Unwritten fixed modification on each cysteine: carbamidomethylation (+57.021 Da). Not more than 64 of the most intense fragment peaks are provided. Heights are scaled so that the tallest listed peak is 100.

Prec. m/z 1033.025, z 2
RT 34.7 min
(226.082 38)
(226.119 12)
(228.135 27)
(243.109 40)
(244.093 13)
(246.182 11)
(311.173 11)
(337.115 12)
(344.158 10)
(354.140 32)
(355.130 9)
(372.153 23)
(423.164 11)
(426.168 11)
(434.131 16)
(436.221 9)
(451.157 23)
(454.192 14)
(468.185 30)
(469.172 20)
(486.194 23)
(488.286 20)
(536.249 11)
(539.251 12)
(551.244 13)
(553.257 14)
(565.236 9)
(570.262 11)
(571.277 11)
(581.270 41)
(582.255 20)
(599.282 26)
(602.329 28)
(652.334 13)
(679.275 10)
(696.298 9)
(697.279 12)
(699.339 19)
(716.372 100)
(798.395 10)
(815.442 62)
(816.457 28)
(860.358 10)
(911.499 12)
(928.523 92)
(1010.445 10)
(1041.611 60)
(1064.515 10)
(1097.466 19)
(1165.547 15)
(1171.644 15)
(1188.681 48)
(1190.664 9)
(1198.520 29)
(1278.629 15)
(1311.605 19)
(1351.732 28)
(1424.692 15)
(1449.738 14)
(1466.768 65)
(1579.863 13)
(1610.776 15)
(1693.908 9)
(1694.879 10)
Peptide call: ENQNIDYFILVNNNQVK - 0.99
Modifications: none; Formula: C91H141N25O30; Theoretical neutral mass: 2064.0276 Da; Share of listed intensity explained: 71%; Backbone bonds with an ion: 13 of 16; Observed mass: 2064.035 Da; Order not shown by the fragments: E1-N2, N14-Q15, V16-K17
Assignments:
(226.082 38) = b2-H2O
(226.119 12) = n/a
(228.135 27) = internal NI
(243.109 40) = internal NQ
(244.093 13) = b2
(246.182 11) = y2
(311.173 11) = n/a
(337.115 12) = n/a
(344.158 10) = a3
(354.140 32) = b3-H2O
(355.130 9) = b3-NH3
(372.153 23) = b3
(423.164 11) = n/a
(426.168 11) = internal DYF
(434.131 16) = n/a
(436.221 9) = n/a
(451.157 23) = n/a
(454.192 14) = n/a
(468.185 30) = b4-H2O
(469.172 20) = b4-NH3
(486.194 23) = b4
(488.286 20) = y4
(536.249 11) = n/a
(539.251 12) = internal IDYF
(551.244 13) = n/a
(553.257 14) = n/a
(565.236 9) = n/a
(570.262 11) = n/a
(571.277 11) = n/a
(581.270 41) = b5-H2O
(582.255 20) = b5-NH3
(599.282 26) = b5
(602.329 28) = y5
(652.334 13) = n/a
(679.275 10) = n/a
(696.298 9) = b6-H2O
(697.279 12) = b6-NH3
(699.339 19) = y6-NH3
(716.372 100) = y6
(798.395 10) = n/a
(815.442 62) = y7
(816.457 28) = n/a
(860.358 10) = n/a
(911.499 12) = y8-NH3
(928.523 92) = y8
(1010.445 10) = n/a
(1041.611 60) = y9
(1064.515 10) = n/a
(1097.466 19) = n/a
(1165.547 15) = n/a
(1171.644 15) = y10-NH3
(1188.681 48) = y10
(1190.664 9) = n/a
(1198.520 29) = n/a
(1278.629 15) = n/a
(1311.605 19) = n/a
(1351.732 28) = y11
(1424.692 15) = n/a
(1449.738 14) = y12-NH3
(1466.768 65) = y12
(1579.863 13) = y13
(1610.776 15) = n/a
(1693.908 9) = y14
(1694.879 10) = n/a

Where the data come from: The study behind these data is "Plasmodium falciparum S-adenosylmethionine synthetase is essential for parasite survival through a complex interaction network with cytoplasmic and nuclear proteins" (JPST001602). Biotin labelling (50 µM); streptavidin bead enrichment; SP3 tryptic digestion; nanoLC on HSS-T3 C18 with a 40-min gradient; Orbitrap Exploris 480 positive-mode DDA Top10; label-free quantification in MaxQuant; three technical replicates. The sample: organism: Plasmodium falciparum; strain: NF54; extract: streptavidin pull-down of biotinylated proteins; method: nanoLC-MS/MS Orbitrap Exploris 480 DDA positive mode. Protease: trypsin. Fragmentation was done with HCD.